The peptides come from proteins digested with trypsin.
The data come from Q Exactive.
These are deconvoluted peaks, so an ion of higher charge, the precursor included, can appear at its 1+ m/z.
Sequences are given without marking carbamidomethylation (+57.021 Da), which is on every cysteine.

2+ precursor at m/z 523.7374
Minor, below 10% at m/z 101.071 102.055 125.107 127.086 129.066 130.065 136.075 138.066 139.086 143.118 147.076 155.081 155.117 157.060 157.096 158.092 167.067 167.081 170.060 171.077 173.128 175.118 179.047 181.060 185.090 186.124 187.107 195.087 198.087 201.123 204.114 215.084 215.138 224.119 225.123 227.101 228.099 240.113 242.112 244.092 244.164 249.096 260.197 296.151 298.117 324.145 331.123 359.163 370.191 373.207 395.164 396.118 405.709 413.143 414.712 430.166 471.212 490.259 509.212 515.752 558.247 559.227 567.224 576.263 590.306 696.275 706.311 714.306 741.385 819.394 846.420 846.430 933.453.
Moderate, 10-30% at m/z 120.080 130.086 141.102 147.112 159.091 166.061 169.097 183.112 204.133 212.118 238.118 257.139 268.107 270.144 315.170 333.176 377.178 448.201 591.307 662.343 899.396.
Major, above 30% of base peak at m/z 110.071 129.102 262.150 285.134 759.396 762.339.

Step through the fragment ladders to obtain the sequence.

Charge 2+ and m/z 523.7374 put the neutral mass of the precursor at 1045.460 Da.

y series, reading in from the C-terminus, initial value water plus a proton (19.018):
y1 147.112: +128.094 = K
y2 204.133: +57.021 = G
y3 333.176: +129.043 = E
y4 448.201: +115.025 = D
y5 576.263: +128.062 = Q
y6 762.339: +186.076 = W
y7 899.396: +137.057 = H
Step from the final y ion to the whole peptide (MH+): 147.07 = F

Reading the b ions from the N-terminus, with a proton (1.007) as the start:
b2 285.134: +284.127 = a gap that may be F + H (this step gives no order)
b3 471.212: +186.078 = W

The match is FHWQDEGK (calculated mass 1045.462 Da).

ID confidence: 0.99
Matched peaks: b2 at 285.134, immonium H at 110.071, y6 at 762.339, y1-H2O at 129.102, a2 at 257.139, y7 at 899.396, y2 at 204.133, y1 at 147.112, immonium F at 120.080, y1-NH3 at 130.086, immonium W at 159.091, y3 at 333.176, y4 at 448.201, b3 at 471.212, y2-H2O at 186.124, y5 at 576.263, immonium Q at 101.071, immonium E at 102.055, y2-NH3 at 187.107, y5-H2O at 558.247